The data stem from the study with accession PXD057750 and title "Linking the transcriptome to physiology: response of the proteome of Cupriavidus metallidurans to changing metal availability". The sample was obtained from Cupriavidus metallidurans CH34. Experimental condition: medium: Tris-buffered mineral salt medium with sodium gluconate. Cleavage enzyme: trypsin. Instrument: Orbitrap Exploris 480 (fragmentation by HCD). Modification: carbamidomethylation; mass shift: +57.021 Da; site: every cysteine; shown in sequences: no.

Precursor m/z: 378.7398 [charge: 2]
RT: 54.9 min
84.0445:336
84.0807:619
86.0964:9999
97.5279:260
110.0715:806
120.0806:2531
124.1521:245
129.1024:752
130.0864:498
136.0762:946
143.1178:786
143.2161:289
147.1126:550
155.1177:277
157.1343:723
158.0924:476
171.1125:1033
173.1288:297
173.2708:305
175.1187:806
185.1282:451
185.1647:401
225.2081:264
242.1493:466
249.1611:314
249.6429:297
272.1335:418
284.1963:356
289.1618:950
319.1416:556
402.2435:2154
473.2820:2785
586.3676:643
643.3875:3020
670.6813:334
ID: LGLALGGR [high, 99%]
Formula: C33H61N11O9 | Monoisotopic mass: 755.4654 Da | Share of listed intensity explained: 70% | From protein: Glycerol-3-phosphate dehydrogenase [NAD(P)+] (gpsA, Q1LRT5) | Residues: 236-243 | Organism: Cupriavidus metallidurans | Observed mass: 755.465 Da
Peak assignments: immonium L/I = 86.0964; a2 = 143.1178; int. LA-CO = 157.1343; y1-NH3 = 158.0924; b2 = 171.1125; y1 = 175.1187; int. LA = 185.1282; int. GLA = 242.1493; y3-NH3 = 272.1335; b3 = 284.1963; y3 = 289.1618; y4 = 402.2435; y5 = 473.2820; y6 = 586.3676; y7 = 643.3875